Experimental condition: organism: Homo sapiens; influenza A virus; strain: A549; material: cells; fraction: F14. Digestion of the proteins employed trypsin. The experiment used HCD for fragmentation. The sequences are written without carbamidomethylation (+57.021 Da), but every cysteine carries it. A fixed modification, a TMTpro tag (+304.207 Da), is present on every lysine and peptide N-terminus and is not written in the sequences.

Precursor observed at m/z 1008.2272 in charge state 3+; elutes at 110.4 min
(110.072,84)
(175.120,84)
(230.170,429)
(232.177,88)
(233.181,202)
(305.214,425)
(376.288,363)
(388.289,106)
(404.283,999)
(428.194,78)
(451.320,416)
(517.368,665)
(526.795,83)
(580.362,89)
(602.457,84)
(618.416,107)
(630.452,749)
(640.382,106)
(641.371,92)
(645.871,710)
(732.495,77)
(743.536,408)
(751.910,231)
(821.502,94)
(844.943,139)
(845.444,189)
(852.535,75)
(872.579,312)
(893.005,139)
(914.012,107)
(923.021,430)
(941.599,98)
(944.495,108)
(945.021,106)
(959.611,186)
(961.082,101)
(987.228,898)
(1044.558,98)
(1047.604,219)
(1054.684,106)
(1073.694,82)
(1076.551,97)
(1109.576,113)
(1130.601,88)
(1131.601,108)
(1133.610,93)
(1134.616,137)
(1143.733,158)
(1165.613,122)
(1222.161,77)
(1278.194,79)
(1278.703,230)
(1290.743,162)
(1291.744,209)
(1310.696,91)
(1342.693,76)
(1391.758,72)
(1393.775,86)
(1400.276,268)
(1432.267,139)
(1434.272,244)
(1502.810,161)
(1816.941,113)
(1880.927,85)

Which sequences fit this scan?
#1 VLLIESLATM(ox)EPDSRPELQEK, 0.98

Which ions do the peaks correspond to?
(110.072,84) n/a
(175.120,84) n/a
(230.170,429) n/a
(232.177,88) n/a
(233.181,202) n/a
(305.214,425) tag ion
(376.288,363) a1
(388.289,106) n/a
(404.283,999) b1
(428.194,78) n/a
(451.320,416) y1
(517.368,665) b2
(526.795,83) n/a
(580.362,89) y2
(602.457,84) a3
(618.416,107) n/a
(630.452,749) b3
(640.382,106) n/a
(641.371,92) n/a
(645.871,710) y8++
(732.495,77) n/a
(743.536,408) b4
(751.910,231) y10++
(821.502,94) y4
(844.943,139) n/a
(845.444,189) n/a
(852.535,75) n/a
(872.579,312) b5
(893.005,139) n/a
(914.012,107) n/a
(923.021,430) n/a
(941.599,98) b6-H2O
(944.495,108) n/a
(945.021,106) n/a
(959.611,186) b6
(961.082,101) n/a
(987.228,898) n/a
(1044.558,98) n/a
(1047.604,219) y6
(1054.684,106) b7-H2O
(1073.694,82) n/a
(1076.551,97) n/a
(1109.576,113) n/a
(1130.601,88) n/a
(1131.601,108) n/a
(1133.610,93) n/a
(1134.616,137) n/a
(1143.733,158) b8
(1165.613,122) n/a
(1222.161,77) b19++
(1278.194,79) n/a
(1278.703,230) n/a
(1290.743,162) y8
(1291.744,209) y8 M+1
(1310.696,91) n/a
(1342.693,76) n/a
(1391.758,72) n/a
(1393.775,86) n/a
(1400.276,268) n/a
(1432.267,139) n/a
(1434.272,244) n/a
(1502.810,161) y10
(1816.941,113) n/a
(1880.927,85) n/a

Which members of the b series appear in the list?
b1, b2, b3, b4, b5, b6, b8 and b19.